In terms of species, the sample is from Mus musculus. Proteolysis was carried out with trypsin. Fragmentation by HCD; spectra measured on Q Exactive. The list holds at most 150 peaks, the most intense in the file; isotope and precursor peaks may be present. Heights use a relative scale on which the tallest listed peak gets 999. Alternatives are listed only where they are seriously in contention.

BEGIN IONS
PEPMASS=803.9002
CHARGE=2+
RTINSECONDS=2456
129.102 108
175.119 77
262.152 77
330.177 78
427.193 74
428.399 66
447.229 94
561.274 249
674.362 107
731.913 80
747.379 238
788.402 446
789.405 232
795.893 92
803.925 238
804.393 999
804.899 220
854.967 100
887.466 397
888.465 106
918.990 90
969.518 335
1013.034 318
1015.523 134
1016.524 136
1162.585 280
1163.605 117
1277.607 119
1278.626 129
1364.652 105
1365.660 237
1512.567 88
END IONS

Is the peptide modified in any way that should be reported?
Yes, the peptide carries a diglycine remnant of ubiquitin on K1.

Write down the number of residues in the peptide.
Number of residues: 13.

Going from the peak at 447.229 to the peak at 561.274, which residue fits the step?
The observed gap, 114.045, agrees with the residue mass of asparagine (N), 114.043.

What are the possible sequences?
K(+114.04)SDFQVNLNNASR - confident, 99%

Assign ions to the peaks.
y1 175.12, y2 262.15, y4 447.23, y5 561.27, y6 674.36, y7 788.40, y8 887.47, y9 1015.52, y10 1162.59, y11 1277.61, y12 1364.65, b2 330.18, b3-H2O 427.19, y7 isotope 789.41, y8 isotope 888.47, y9 isotope 1016.52

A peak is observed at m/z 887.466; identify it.
The signal at m/z 887.466 corresponds to y8, namely the last 8 residues (VNLNNASR), charge 1+.

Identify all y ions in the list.
y1, y2, y4, y5, y6, y7, y8, y9, y10, y11 and y12.

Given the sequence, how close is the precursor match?
The calculated m/z comes out at 803.9002, for an error of -0.1 ppm.

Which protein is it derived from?
Catenin delta-1 (Ctnnd1, P30999), residues 846 to 858.